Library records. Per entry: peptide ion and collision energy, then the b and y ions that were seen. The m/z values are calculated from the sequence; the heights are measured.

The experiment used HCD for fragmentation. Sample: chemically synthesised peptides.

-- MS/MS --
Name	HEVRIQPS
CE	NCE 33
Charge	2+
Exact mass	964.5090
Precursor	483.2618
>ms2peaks
203.103 (0.01) y2
261.643 (0.03) b4++
267.109 (0.42) b2
366.177 (0.06) b3
444.245 (0.02) y4
522.278 (0.08) b4
600.346 (0.13) y5
699.415 (0.83) y6
828.457 (1.00) y7

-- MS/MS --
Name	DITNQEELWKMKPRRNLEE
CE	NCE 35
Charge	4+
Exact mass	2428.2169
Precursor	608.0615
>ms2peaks
148.060 (0.80) y1
229.118 (0.89) b2
330.166 (0.12) b3
457.246 (0.11) y7++
496.270 (0.08) y11+++
521.294 (0.16) y8++
533.964 (0.11) y12+++
576.979 (0.12) y13+++
586.814 (0.43) y9++
619.993 (0.14) y14+++
650.861 (0.60) y10++
660.331 (0.05) y5
662.679 (0.20) y15+++
700.693 (0.41) y16+++
734.376 (0.83) y17+++
743.901 (0.76) y11++
800.443 (0.57) y12++
864.964 (0.85) y13++
929.486 (1.00) y14++
993.515 (0.64) y15++
1050.536 (0.05) y16++

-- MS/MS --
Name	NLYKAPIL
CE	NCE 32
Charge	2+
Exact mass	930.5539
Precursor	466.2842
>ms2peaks
132.102 (1.00) y1
228.134 (0.35) b2
245.186 (0.25) y2
342.239 (0.72) y3
344.195 (0.12) b6++
391.198 (0.18) b3
413.276 (0.31) y4
519.293 (0.08) b4
541.371 (0.09) y5
590.330 (0.39) b5
687.382 (0.15) b6
704.434 (0.27) y6
800.466 (0.08) b7

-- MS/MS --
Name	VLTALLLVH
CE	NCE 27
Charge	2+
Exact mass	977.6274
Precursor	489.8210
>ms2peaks
156.077 (0.18) y1
213.160 (0.44) b2
255.145 (0.15) y2
297.702 (0.01) y5++
314.207 (0.09) b3
368.229 (0.14) y3
383.745 (0.05) y7++
385.245 (0.04) b4
440.287 (0.02) y8++
481.313 (0.40) y4
498.329 (0.08) b5
594.397 (0.28) y5
611.413 (0.13) b6
665.434 (0.23) y6
724.497 (0.02) b7
766.482 (1.00) y7
879.566 (0.10) y8

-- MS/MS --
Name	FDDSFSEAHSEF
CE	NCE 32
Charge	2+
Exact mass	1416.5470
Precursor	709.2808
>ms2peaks
166.086 (0.88) y1
263.103 (1.00) b2
295.129 (0.17) y2
378.130 (0.37) b3
519.220 (0.70) y4
590.257 (0.40) y5
806.332 (0.71) y7
953.400 (0.36) y8
1040.432 (0.35) y9
1155.459 (0.54) y10
1270.486 (0.27) y11